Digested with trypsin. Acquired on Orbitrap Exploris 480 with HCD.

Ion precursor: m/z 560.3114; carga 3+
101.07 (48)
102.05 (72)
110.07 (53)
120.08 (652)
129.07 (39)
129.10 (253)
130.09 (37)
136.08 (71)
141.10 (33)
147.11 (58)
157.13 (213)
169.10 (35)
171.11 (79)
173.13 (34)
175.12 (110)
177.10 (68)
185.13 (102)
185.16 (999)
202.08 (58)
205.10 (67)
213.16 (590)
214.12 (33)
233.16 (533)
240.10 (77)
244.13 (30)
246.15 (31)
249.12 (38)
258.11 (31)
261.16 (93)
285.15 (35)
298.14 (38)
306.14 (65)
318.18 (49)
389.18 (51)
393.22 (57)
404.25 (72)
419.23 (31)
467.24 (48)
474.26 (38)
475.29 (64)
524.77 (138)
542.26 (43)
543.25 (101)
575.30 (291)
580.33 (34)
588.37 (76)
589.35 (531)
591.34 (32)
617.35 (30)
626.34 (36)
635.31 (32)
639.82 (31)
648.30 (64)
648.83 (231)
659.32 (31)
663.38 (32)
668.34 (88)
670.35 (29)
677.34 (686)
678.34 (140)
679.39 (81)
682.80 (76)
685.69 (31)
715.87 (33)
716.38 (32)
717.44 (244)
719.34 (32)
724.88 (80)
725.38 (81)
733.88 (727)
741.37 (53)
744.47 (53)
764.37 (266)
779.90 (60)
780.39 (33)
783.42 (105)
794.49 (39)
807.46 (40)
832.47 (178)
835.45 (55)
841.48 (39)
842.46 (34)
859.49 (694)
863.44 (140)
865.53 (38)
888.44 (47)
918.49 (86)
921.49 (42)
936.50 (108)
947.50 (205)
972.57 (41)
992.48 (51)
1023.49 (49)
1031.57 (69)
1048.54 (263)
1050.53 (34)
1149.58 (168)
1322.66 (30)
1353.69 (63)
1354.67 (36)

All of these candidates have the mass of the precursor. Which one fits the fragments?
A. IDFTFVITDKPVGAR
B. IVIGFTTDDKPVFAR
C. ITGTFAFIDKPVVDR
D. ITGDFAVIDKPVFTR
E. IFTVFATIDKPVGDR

Option B: IVIGFTTDDKPVFAR.

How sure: 0.99
Fragment annotation: 185.16 a2 | 733.88 y13++ | 677.34 y12++ | 120.08 immonium F | 213.16 b2 | 589.35 y5 | 575.30 y10++ | 1048.54 y9 | 717.44 y6 | 648.83 y11++ | 947.50 y8 | 832.47 y7 | 1149.58 y10 | 524.77 y9++ | 175.12 y1 | 783.42 y14++ | 668.34 y12-H2O++ | 725.38 y13-NH3++ | 724.88 y13-H2O++ | 171.11 int IG | 177.10 int GF-CO | 205.10 int GF | 306.14 int GFT | 1353.69 y12 | 393.22 y3 | 318.18 int IGF | 249.12 int FT | 474.26 y8++ | 639.82 y11-H2O++ | 246.15 y2 | 419.23 int IGFT | 244.13 int DK
Likely also present: FINGVLAGISK [z=2] - 147.11 y1 | 261.16 b2 | 404.25 y4 | 475.29 y5 | 588.37 y6 | 744.47 y8